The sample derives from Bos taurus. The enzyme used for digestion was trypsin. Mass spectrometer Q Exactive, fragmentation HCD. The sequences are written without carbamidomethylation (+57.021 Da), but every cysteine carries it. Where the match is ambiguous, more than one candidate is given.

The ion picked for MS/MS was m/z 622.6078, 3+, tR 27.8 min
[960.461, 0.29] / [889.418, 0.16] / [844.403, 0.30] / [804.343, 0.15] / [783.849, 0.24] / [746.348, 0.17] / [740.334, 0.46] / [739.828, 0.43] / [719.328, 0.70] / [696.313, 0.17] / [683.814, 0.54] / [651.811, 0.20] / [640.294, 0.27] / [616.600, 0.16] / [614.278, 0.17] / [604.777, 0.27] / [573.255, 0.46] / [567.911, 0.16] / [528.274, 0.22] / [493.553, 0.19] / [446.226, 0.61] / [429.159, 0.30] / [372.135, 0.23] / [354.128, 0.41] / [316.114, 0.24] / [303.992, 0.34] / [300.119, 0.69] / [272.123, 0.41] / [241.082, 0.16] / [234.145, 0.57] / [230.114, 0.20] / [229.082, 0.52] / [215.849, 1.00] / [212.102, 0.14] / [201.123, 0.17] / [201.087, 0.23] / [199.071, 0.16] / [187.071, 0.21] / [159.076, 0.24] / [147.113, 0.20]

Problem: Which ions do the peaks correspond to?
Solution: y1 at 147.113, y2 at 234.145, y4 at 446.226, y8 at 889.418, y9 at 960.461, y11++ at 604.777, y12++ at 640.294, y13++ at 683.814, y14++ at 719.328, y15++ at 783.849, b2 at 229.082, b3 at 300.119, b4 at 429.159, y13-CH4SO++ at 651.811, a2 at 201.087, a3 at 272.123, p-H2O+++ at 616.600, int AS at 159.076, int DA at 187.071, int ASA-H2O at 212.102, int ASA at 230.114, int DAE at 316.114

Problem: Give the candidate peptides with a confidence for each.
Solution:
1) [Acetyl]-ADAEASATM[Oxidation]ADEAKPDSK	secure

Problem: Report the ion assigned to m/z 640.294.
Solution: That peak, m/z 640.294, is y12++: the last 12 residues (ATMADEAKPDSK), charge 2+.

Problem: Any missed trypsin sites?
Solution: No, none.

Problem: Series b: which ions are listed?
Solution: b2, b3 and b4.